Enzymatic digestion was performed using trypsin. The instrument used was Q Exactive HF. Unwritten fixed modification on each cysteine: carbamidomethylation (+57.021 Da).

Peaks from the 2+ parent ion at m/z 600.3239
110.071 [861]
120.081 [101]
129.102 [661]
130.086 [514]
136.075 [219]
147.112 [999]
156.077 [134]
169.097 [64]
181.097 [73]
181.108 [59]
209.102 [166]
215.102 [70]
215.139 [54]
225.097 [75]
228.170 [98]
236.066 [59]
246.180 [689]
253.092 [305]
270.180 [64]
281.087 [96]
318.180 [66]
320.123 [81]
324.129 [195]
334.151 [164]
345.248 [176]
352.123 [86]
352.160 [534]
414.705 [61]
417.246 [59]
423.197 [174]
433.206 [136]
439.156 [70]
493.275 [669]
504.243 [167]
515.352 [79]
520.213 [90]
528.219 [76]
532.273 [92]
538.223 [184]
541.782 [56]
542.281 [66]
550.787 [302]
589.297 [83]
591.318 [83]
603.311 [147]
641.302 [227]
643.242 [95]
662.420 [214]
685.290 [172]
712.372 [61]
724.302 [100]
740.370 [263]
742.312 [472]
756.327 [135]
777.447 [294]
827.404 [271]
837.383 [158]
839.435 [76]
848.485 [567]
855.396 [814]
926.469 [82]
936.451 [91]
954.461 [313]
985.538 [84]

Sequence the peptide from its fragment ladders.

Neutral precursor mass: 1198.633 Da, from m/z 600.3239 at charge 2+.

With water plus a proton (19.018) as the starting point, the y ladder from the C-terminus reads:
y1 147.112: +128.094 = K
y2 246.180: +99.068 = V
y3 345.248: +99.068 = V
y5 515.352: +170.104 = possibly A + V, or G + L/I (order not shown)
y6 662.420: +147.068 = F
y7 777.447: +115.027 = D
y8 848.485: +71.038 = A
y9 985.538: +137.053 = H
From the last y ion to the intact peptide (MH+): 214.10 = possibly D + V (order not shown)

b ladder, read from the N-terminal end, beginning with a proton (1.007):
b2 215.102: +214.095 = possibly D + V (order not shown)
b3 352.160: +137.058 = H
b4 423.197: +71.037 = A
b5 538.223: +115.026 = D
b6 685.290: +147.067 = F
b7 742.312: +57.022 = G
b8 855.396: +113.084 = L/I
b9 954.461: +99.065 = V
Gap between the last b ion and the whole peptide (MH+, less water): 227.17 = possibly K + V (order not shown)

Together the steps give [214.095]HADFGLVVK, with each open stretch written as its mass. Leu and Ile weigh the same, so both are written L.

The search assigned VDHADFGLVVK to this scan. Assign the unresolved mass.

214.095 = VD (calculated 214.095)
Total: 1198.635 Da calculated, 1198.633 Da from the precursor.

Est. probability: 0.99
Fragment annotation: 147.112 -> y1, 110.071 -> H immonium, 855.396 -> b8, 246.180 -> y2, 493.275 -> y9 2+, 129.102 -> y1-H2O, 848.485 -> y8, 352.160 -> b3, 130.086 -> y1-NH3, 742.312 -> b7, 954.461 -> b9, 253.092 -> internal DH, 550.787 -> y10 2+, 777.447 -> y7, 827.404 -> a8, 662.420 -> y6, 324.129 -> internal DHA, 538.223 -> b5, 345.248 -> y3, 423.197 -> b4, 685.290 -> b6, 209.102 -> internal HA, 334.151 -> b3-H2O, 837.383 -> b8-H2O, 433.206 -> internal DFGL, 120.081 -> F immonium, 724.302 -> b7-H2O, 228.170 -> y2-H2O, 936.451 -> b9-H2O, 520.213 -> b5-H2O, 985.538 -> y9, 591.318 -> precursor-H2O 2+, 926.469 -> a9, 320.123 -> internal DFG, 515.352 -> y5, 225.097 -> internal DH-CO, 215.102 -> b2, 439.156 -> internal DHAD, 318.180 -> internal FGL, 542.281 -> y10-H2O 2+ isotope, 270.180 -> internal GLV, 417.246 -> internal FGLV, 181.108 -> internal HA-CO, 541.782 -> y10-H2O 2+